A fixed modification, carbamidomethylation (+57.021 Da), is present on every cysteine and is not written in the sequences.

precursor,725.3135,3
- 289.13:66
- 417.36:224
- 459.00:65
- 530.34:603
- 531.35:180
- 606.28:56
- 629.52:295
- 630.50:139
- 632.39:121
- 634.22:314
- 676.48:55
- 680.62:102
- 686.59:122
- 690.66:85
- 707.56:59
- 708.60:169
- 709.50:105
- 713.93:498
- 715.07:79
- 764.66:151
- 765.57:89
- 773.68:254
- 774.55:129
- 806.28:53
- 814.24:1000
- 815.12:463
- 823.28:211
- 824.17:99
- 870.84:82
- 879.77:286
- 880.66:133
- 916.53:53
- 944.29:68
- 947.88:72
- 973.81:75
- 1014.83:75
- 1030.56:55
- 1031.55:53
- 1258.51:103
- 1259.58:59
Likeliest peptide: VYCDM[Oxidation]NTEN[Deamidated]GGWTVIQNR
Match confidence: favoured
Other contenders: VYCDM[Oxidation]N[Deamidated]TENGGWTVIQNR, outside chance
The site of the modification is ambiguous.
Fragment ions (best match): 289.13 y2 +NR, 417.36 y3 +Q, 530.34 y4 +I, 629.52 y5 +V, 916.53 y7 +WT, 459.00 y7++, 973.81 y8 +G, 1030.56 y9 +G, 1258.51 b11, 773.68 b13++ +WT, 823.28 b14++ +V, 879.77 b15++ +I, 713.93 b12-H2O++, 764.66 b13-H2O++, 814.24 b14-H2O++, 870.84 b15-H2O++ or b15-NH3++, 531.35 y4 M+1, 630.50 y5 M+1, 1259.58 b11 M+1

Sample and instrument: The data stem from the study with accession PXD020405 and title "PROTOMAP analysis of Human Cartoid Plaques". The analysed material came from Homo sapiens. Recorded for this sample: material: carotid atherosclerotic plaque tissue; clinical group: carotid atherosclerosis; method: SDS-PAGE in-gel tryptic digest, label-free LC-MS/MS; fraction: gel band 10. Digestion was done with trypsin. Precursor fragmentation: CID. Low-resolution MS/MS; allow 0.5 m/z on fragment masses.